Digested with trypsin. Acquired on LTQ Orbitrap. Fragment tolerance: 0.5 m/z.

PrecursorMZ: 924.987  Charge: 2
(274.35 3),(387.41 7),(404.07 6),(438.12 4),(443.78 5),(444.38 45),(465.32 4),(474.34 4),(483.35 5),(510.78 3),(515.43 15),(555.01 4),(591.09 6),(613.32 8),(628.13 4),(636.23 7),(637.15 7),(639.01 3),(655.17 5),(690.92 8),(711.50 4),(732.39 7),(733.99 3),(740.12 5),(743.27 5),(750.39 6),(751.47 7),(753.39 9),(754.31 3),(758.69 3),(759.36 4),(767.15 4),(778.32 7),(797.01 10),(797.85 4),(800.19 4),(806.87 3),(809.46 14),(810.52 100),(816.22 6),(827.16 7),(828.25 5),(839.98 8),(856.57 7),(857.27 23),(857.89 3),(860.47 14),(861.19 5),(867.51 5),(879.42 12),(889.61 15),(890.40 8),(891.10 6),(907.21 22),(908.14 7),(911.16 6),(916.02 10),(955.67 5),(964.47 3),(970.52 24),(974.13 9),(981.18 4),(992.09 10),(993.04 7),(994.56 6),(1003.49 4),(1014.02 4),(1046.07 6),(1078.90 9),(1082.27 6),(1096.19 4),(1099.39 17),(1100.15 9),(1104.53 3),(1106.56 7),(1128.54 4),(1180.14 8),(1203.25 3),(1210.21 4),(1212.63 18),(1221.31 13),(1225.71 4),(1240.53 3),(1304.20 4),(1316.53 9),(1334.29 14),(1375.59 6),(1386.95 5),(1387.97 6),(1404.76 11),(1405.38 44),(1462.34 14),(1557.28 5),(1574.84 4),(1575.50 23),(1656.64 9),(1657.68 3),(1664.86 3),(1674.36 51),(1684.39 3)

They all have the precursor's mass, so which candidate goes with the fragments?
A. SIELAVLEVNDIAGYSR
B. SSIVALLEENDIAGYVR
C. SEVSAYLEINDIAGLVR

C.

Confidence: 99%
Fragment annotation: y4 444.38, y6 +IA 628.13, y7 +D 743.27, y8 +N 857.27, y9 +I 970.52, y10 +E 1099.39, y11 +L 1212.63, y12 +Y 1375.59, b8 879.42, b9 +I 992.09, b11 +ND 1221.31, b12 +I 1334.29, b13 +A 1405.38, b14 +G 1462.34, b15 +L 1575.50, b8-H2O 861.19, b9-H2O 974.13, b11-H2O 1203.25, b12-H2O 1316.53, b16-H2O 1656.64, prec-H2O(2+) 916.02, b9 M+1 993.04